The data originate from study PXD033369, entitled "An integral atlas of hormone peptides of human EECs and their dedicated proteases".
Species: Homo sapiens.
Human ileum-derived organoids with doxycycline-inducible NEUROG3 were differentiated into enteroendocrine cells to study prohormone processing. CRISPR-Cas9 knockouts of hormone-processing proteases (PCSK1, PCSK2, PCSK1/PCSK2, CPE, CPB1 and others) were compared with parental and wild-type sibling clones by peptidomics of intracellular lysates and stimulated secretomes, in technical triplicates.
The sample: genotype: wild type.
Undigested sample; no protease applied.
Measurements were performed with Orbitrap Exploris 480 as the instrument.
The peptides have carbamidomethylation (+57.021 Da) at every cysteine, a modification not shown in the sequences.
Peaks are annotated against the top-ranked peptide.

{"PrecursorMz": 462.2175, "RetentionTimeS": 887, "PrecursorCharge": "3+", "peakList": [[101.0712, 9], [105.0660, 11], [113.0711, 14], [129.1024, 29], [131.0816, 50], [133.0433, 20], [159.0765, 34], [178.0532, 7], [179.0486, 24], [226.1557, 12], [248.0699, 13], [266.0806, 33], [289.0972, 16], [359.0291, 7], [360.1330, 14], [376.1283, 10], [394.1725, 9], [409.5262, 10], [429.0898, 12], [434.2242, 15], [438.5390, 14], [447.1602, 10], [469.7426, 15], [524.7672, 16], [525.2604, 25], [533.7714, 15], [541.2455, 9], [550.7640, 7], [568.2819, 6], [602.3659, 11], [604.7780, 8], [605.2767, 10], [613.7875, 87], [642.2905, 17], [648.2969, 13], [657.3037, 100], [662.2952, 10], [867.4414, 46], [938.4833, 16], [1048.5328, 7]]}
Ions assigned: 179.0486: y1; 266.0806: y2; 394.1725: y3; 541.2455: y4; 642.2905: y5; 867.4414: y7; 434.2242: y7++; 938.4833: y8; 469.7426: y8++; 533.7714: y9++; 613.7875: y10++; 409.5262: y10+++; 657.3037: y11++; 438.5390: y11+++; 159.0765: b2; 248.0699: y2-H2O; 1048.5328: y9-H2O; 524.7672: y9-H2O++; 525.2604: y9-NH3++; 604.7780: y10-H2O++; 605.2767: y10-NH3++; 648.2969: y11-H2O++; 131.0816: a2; 226.1557: int(PK); 289.0972: int(CQ); 360.1330: int(CQA); 376.1283: int(SCQ); 602.3659: int(PKTFK); 101.0712: immonium Q; 133.0433: immonium C(cam)
Peptide matches:
1. ASCQAPKTFKSC (secure)
Modified residues: only the fixed ones
Elemental formula: C57H93N17O19S2
Precursor mass error: +2.3 ppm
Matched intensity: 86%
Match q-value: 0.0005
Protein match: Mucin-6 (MUC6, Q6W4X9)
Location: 762-773
Taxon: Homo sapiens